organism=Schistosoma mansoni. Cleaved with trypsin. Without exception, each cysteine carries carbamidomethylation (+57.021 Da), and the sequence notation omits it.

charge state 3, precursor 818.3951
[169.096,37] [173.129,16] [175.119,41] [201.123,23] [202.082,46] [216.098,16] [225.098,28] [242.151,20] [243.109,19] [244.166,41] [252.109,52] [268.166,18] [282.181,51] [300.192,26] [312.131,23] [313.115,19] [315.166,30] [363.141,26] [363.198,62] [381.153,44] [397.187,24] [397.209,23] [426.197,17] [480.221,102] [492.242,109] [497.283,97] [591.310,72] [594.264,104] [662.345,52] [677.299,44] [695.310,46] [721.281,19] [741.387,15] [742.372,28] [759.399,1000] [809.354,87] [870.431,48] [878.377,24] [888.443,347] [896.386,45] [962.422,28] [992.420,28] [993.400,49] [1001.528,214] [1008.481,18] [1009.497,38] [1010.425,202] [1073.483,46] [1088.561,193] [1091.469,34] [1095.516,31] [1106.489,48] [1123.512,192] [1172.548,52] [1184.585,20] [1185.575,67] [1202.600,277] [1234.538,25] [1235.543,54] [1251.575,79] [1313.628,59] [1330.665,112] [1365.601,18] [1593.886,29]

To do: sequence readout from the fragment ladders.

Given a precursor m/z of 818.3951 and a charge of 3+, the neutral mass equals 2452.163 Da.

Starting from water plus a proton (19.018), the y series reads from the C-terminus:
y1 175.119: +156.101 = R
y3 363.198: +188.079 = a gap that may be G + M, or S + T (this step gives no order)
y4 492.242: +129.044 = E
y5 591.310: +99.068 = V
y6 662.345: +71.035 = A
y7 759.399: +97.054 = P
y8 888.443: +129.044 = E
y9 1001.528: +113.085 = L/I
y10 1088.561: +87.033 = S
y11 1202.600: +114.039 = N
y12 1330.665: +128.065 = Q
Difference between MH+ and the last y ion: 1122.51 = a gap of unknown composition

b series, N-terminal end first, starting from the mass of a proton (1.007):
b2 252.109: +251.102 = a gap that may be H + N (this step gives no order)
b3 381.153: +129.044 = E
b4 480.221: +99.068 = V
b5 594.264: +114.043 = N
b6 695.310: +101.046 = T
b7 809.354: +114.044 = N
b8 896.386: +87.032 = S
b9 1010.425: +114.039 = N
b10 1123.512: +113.087 = L/I
b11 1251.575: +128.063 = Q

Combined: {251.102}EVNTNSNLQNSLEPAVE{188.079}R. These steps give only the mass of each gap. Each L may be isoleucine.

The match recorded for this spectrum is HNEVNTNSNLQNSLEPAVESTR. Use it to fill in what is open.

The gap of 251.102 is HN, calculated 251.102.
The gap of 188.079 is ST, calculated 188.080.
Its calculated mass is 2452.158 Da, and the precursor gives 2452.163.

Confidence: 99%
Ion assignments: 169.096 is internal PA; 173.129 is internal SL-28; 175.119 is y1; 201.123 is internal SL; 202.082 is internal NS; 216.098 is internal NT; 242.151 is internal LQ; 243.109 is internal QN; 252.109 is b2; 268.166 is internal PAV; 315.166 is internal VNT; 363.141 is b3-18; 363.198 is y3; 381.153 is b3; 397.209 is internal EPAV; 480.221 is b4; 492.242 is y4; 591.310 is y5; 594.264 is b5; 662.345 is y6; 677.299 is b6-18; 695.310 is b6; 741.387 is y7-18; 742.372 is y7-17; 759.399 is y7; 809.354 is b7; 870.431 is y8-18; 878.377 is b8-18; 888.443 is y8; 896.386 is b8; 992.420 is b9-18; 993.400 is b9-17; 1001.528 is y9; 1010.425 is b9; 1088.561 is y10; 1095.516 is a10; 1106.489 is b10-17; 1123.512 is b10; 1184.585 is y11-18; 1185.575 is y11-17; 1202.600 is y11; 1234.538 is b11-17; 1251.575 is b11; 1313.628 is y12-17; 1330.665 is y12
Probably mixed in: VSLVYGQM(ox)NEPPGAR, charge 2, m/z 817.40; its peaks: 300.192 is b3; 497.283 is y5; 1008.481 is b9; 1235.543 is y11